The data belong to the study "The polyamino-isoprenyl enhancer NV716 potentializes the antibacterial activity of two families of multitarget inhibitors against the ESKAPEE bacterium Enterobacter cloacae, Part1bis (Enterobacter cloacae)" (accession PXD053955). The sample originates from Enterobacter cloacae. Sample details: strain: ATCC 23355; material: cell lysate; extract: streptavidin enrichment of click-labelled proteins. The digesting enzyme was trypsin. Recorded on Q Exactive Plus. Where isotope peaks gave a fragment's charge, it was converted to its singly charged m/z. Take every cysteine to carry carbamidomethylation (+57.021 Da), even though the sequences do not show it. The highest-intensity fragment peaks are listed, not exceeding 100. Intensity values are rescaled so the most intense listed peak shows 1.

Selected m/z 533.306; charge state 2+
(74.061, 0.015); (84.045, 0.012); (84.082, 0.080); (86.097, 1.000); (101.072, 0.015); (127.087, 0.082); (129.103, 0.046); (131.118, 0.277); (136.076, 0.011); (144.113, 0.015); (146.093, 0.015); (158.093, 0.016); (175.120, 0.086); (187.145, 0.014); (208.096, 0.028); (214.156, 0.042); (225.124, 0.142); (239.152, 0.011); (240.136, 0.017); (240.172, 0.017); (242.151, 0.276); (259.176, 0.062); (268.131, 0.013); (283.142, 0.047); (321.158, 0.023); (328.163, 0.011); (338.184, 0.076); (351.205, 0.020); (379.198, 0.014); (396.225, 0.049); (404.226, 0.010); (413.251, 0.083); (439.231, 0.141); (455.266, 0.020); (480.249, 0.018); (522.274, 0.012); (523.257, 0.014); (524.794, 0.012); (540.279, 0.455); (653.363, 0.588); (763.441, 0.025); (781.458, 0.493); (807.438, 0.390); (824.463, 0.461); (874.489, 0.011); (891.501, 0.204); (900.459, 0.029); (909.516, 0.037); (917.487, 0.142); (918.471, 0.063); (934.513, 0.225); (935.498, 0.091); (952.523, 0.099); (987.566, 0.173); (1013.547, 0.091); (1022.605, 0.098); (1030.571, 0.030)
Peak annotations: 74.061 = imm. T, 84.045 = imm. Q-NH3, 86.097 = imm. L/I, 101.072 = imm. Q, 136.076 = imm. Y, 158.093 = y_1-NH3, 175.120 = y_1, 214.156 = a_2, 225.124 = b_2-NH3, 242.151 = b_2, 321.158 = y_2-NH3, 338.184 = y_2, 396.225 = b_3-NH3, 404.226 = y_6-NH3(2+), 413.251 = b_3, 439.231 = y_3, 522.274 = y_4-H2O, 523.257 = y_4-NH3, 524.794 = precursor-NH3(2+), 540.279 = y_4, 653.363 = y_5, 807.438 = y_6-NH3, 824.463 = y_6, 891.501 = b_7, 934.513 = y_7-H2O, 935.498 = y_7-NH3, 952.523 = y_7
Proposed sequence: IQK(carb)LTTYR, 90%
Modifications: carbamylation on K3
Monoisotopic mass: 1064.5978 Da
Matched intensity: 69%
Bonds covered: 7 of 7
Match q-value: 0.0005
Neutral mass: 1064.597 Da
Stretches of unproven order: none